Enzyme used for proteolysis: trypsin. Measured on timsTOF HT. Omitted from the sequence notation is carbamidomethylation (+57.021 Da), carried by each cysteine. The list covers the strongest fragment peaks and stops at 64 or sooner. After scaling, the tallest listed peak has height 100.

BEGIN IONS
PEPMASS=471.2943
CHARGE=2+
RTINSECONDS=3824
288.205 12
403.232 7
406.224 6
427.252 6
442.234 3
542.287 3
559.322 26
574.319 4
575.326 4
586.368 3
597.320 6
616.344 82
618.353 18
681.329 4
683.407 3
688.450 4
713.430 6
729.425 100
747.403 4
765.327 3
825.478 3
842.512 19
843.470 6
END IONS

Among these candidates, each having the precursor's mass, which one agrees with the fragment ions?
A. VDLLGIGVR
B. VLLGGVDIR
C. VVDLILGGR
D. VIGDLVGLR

Choice B, VLLGGVDIR.

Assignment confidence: 99%
What each peak is:
288.205	y2
403.232	y3
559.322	y5
616.344	y6
729.425	y7
825.478	y8-NH3
842.512	y8